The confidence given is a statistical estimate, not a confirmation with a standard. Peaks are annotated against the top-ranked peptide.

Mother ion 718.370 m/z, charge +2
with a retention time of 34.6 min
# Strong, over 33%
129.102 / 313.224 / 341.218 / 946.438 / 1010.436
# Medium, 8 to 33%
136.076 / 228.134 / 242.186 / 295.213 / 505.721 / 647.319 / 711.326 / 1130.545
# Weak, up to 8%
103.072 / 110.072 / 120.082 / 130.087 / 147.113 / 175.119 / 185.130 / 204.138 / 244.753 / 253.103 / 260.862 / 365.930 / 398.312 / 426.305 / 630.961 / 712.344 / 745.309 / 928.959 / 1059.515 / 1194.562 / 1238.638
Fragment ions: immonium F at 120.082, y1 at 175.119, b2 at 242.186, b3-H2O at 295.213, b3 at 313.224, a4 at 398.312, b4 at 426.305, y9²⁺ at 505.721, y6 at 711.326, y9-CH4SO at 946.438, y9 at 1010.436, y10-CH4SO at 1059.515, y11 at 1194.562
Best hit: LKAIPSDGNFAM(ox)R
Probability: 90%
Explained intensity: 53%; Backbone bonds with an ion: 5 of 12; Protein: Aromatic-L-amino-acid decarboxylase (DDC, P20711); Position in protein: 206-218; Species: Homo sapiens; Measured neutral mass: 1434.725 Da

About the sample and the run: The analysed material came from Homo sapiens. Experimental condition: run type: fraction series; material: kidney cortex biopsy, pooled; fraction: gel slice 13. Digestion was done with trypsin. The spectra were recorded on Q Exactive HF.